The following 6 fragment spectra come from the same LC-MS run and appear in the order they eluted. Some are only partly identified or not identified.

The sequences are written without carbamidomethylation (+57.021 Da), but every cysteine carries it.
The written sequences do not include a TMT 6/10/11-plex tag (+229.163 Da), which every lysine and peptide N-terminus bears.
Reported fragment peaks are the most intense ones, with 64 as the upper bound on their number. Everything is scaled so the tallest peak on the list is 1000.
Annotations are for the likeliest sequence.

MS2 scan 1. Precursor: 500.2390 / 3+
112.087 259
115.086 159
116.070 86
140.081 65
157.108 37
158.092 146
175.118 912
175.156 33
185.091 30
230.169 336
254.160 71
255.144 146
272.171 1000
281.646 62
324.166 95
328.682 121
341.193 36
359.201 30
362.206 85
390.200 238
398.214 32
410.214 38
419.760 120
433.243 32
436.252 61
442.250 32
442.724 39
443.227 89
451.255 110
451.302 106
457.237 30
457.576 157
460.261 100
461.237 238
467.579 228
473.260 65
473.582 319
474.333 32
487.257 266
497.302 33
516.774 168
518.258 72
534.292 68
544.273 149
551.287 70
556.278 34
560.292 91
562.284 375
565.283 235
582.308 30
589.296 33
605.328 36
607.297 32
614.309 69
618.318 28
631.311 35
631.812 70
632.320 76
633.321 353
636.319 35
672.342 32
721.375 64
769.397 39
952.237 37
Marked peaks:
112.087,immonium R-NH3
157.108,y1-H2O
158.092,y1-NH3
175.118,y1
185.091,int(PS)
230.169,tag ion
254.160,y2-H2O
255.144,y2-NH3
272.171,y2
341.193,y3-H3PO4
362.206,a1
390.200,b1
433.243,a2
443.227,b2-H2O
461.237,b2
467.579,precursor-H3PO4 3+
487.257,b7 2+
534.292,a3
544.273,b3-H2O
562.284,b3
565.283,b9-H3PO4 2+
605.328,a4
633.321,b4
Assignment: CATAPSRSS[Phospho]PR - 90% / CATAPSRS[Phospho]SPR - 5%
Same sequence; the site is what is uncertain.
Precursor mass error: -0.7 ppm | Explained intensity: 65% | Protein: Uncharacterized protein (CHLRE_01g022750v5, A0A2K3E663) | Protein's organism: Chlamydomonas reinhardtii

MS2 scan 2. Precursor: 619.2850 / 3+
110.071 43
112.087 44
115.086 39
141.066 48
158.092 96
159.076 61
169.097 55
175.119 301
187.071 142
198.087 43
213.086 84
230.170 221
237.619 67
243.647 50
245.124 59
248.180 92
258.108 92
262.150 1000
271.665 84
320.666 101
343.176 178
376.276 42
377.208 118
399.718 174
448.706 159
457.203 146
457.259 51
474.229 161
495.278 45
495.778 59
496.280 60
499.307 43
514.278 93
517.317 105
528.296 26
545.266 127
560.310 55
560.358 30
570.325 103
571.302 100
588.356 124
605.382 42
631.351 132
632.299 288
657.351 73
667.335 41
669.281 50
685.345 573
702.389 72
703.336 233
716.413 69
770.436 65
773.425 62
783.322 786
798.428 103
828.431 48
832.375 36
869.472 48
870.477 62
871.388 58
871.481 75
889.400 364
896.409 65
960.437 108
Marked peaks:
112.087,immonium R-NH3
141.066,int(AS-H2O)
158.092,y1-NH3
159.076,int(AS)
169.097,int(AP)
175.119,y1
187.071,int(GE)
213.086,int(PD)
230.170,tag ion
237.619,y4 2+
245.124,y2-NH3
258.108,int(AGE)
262.150,y2
457.203,y4-NH3
457.259,b3-H3PO4
474.229,y4
514.278,b4-H3PO4
545.266,y5
571.302,b5-H3PO4
632.299,y6
669.281,b5
685.345,b6-H3PO4
703.336,y7
783.322,b6
798.428,b7-H3PO4
832.375,y8
869.472,b8-H3PO4
871.388,y9-H2O
889.400,y9
896.409,b7
960.437,y10
Assignment: SAS[Phospho]GGNLAGEASAPDSR - 60% / S[Phospho]ASGGNLAGEASAPDSR - 40%
Same sequence; the site is what is uncertain.
Protein: Deleted in lung and esophageal cancer protein 1 Ig-like domain-containing protein (CHLRE_06g296850v5, A0A2K3DQM4) | Protein's organism: Chlamydomonas reinhardtii

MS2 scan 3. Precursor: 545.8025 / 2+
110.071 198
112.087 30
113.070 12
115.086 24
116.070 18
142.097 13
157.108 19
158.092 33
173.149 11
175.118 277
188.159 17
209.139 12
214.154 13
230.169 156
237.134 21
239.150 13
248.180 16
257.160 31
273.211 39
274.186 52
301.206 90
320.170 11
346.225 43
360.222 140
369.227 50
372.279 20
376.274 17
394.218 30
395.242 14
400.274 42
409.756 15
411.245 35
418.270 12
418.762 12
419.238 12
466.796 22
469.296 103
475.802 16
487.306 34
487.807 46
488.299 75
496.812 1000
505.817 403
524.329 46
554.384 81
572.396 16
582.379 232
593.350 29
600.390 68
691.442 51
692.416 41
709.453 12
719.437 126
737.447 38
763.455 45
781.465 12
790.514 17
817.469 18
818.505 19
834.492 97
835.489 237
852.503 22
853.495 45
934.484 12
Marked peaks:
110.071,immonium H
112.087,immonium R-NH3
157.108,y1-H2O
158.092,y1-NH3
175.118,y1
209.139,int(HV-CO)
230.169,tag ion
237.134,int(HV)
257.160,y2-NH3
273.211,a1
274.186,y2
301.206,b1
360.222,b5-H3PO4 2+
372.279,a2
394.218,y3-NH3
400.274,b2
409.756,b6-H3PO4 2+
411.245,y3
469.296,b3-H3PO4
496.812,precursor-H3PO4 2+
524.329,y4
582.379,b4-H3PO4
593.350,y5-H3PO4
692.416,y6-H3PO4
719.437,b5-H3PO4
818.505,b6-H3PO4
Assignment: AVS[Phospho]IHVR - 99%
Precursor mass error: +0.5 ppm | Explained intensity: 63% | Protein: Uncharacterized protein (CHLRE_03g156700v5, A0A2K3DW27) | Protein's organism: Chlamydomonas reinhardtii

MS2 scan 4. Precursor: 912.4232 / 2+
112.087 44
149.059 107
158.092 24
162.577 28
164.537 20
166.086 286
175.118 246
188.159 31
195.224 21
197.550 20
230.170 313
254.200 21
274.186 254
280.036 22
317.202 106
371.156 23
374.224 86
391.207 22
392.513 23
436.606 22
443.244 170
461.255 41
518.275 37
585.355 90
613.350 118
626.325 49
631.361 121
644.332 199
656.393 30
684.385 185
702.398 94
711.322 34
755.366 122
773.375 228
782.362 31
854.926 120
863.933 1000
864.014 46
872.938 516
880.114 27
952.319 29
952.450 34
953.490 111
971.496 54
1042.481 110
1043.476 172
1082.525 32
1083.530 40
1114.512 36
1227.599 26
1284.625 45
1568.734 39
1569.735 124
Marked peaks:
112.087,immonium R-NH3
158.092,y1-NH3
175.118,y1
230.170,tag ion
274.186,y2
317.202,b1
371.156,int(EPSG)
374.224,b2
443.244,b3-H3PO4
613.350,b5-H3PO4
626.325,y6-H2O
644.332,y6
684.385,b6-H3PO4
711.322,b5
755.366,y7-H2O
773.375,y7
782.362,b6
953.490,b9-H3PO4
1042.481,y10
1082.525,b10-H3PO4
1083.530,b10-H3PO4 isotope
Assignment: SGS[Phospho]GLAPGDEPSGEVR - 95%
Precursor mass error: +0.9 ppm | Explained intensity: 43% | Protein: Uncharacterized protein (CHLRE_01g019900v5, A0A2K3E5Z8) | Protein's organism: Chlamydomonas reinhardtii

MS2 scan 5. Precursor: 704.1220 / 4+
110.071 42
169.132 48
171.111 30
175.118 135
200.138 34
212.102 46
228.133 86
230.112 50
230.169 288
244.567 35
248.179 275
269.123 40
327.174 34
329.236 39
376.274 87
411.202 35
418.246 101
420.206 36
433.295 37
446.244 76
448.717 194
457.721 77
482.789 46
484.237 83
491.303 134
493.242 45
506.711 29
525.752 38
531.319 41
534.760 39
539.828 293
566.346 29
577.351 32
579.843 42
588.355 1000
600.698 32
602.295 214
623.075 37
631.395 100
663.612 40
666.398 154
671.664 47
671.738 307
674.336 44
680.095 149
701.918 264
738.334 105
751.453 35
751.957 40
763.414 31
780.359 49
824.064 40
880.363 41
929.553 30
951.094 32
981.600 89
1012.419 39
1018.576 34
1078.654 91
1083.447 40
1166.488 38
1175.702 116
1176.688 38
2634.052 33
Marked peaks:
171.111,int(VA)
200.138,int(QV-CO)
212.102,int(TQ-H2O)
228.133,int(QV)
230.112,int(TQ)
230.169,tag ion
376.274,y1
418.246,a2
433.295,y2
446.244,b2
482.789,y7-NH3 2+
491.303,y7 2+
531.319,y8-NH3 2+
539.828,y8 2+
579.843,y9-NH3 2+
588.355,y9 2+
602.295,b4-H3PO4
631.395,y4
666.398,y11 2+
701.918,y12 2+
751.453,y13 2+
751.957,y13 2+ isotope
880.363,b6-H2O
981.600,y7
1012.419,b8
1078.654,y8
1083.447,b9
1166.488,b10-H2O
1175.702,y9
Assignment: DTSS[Phospho]PTGGATQVAGVPPPPRPTGK - 80% / DTS[Phospho]SPTGGATQVAGVPPPPRPTGK - 20%
Same sequence; the site is what is uncertain.
Protein: Uncharacterized protein (CHLRE_07g338200v5, A0A2K3DKC5) | Protein's organism: Chlamydomonas reinhardtii

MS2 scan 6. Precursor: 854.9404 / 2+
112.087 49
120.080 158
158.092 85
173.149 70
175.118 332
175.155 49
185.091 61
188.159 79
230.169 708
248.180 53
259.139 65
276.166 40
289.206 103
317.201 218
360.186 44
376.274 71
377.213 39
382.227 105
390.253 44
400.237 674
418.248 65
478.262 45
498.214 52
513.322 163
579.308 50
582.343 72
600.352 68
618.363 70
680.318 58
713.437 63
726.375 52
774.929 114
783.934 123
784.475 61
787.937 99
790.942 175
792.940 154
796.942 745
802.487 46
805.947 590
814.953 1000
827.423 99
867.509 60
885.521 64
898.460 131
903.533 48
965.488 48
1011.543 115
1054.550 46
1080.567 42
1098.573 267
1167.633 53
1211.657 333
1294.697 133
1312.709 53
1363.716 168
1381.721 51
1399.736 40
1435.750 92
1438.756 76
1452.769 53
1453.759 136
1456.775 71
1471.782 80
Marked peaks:
112.087,immonium R-NH3
120.080,immonium F
158.092,y1-NH3
175.118,y1
230.169,tag ion
259.139,y2-NH3
276.166,y2
289.206,a1
317.201,b1
360.186,y3-NH3
377.213,y3
400.237,b2-H3PO4
478.262,y4
498.214,b2
513.322,b3-H3PO4
579.308,y5
600.352,b4-H3PO4
680.318,b4-H2O
713.437,b5-H3PO4
726.375,y6
784.475,b6-H3PO4
805.947,precursor-H3PO4 2+
827.423,y7
885.521,b7-H3PO4
898.460,y8
965.488,b7-H2O
1011.543,y9
1080.567,y10-H2O
1098.573,y10
1211.657,y11
1294.697,y12-H3PO4
Assignment: ST[Phospho]LSLATFTTTTR - 99%
Precursor mass error: +0.9 ppm | Explained intensity: 54% | Protein: Uncharacterized protein (CHLRE_01g017650v5, A0A2K3E5X9) | Protein's organism: Chlamydomonas reinhardtii

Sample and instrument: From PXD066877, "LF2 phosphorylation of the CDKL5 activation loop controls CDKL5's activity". Sample origin: Chlamydomonas reinhardtii. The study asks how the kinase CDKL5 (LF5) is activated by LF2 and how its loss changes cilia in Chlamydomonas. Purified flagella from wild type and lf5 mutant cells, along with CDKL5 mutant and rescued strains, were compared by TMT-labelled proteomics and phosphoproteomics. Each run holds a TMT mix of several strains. Flagella proteins separated by SDS-PAGE, in-gel trypsin digestion, TMT 6-plex labelling, high-pH reversed-phase fractionation (8 fractions) or Fe-NTA phosphopeptide enrichment; nanoLC C18 on Q Exactive Plus or Orbitrap Fusion. Conditions of this sample: method: TMT 6-plex, Q Exactive Plus. Protein cleavage by trypsin. Fragmentation by HCD.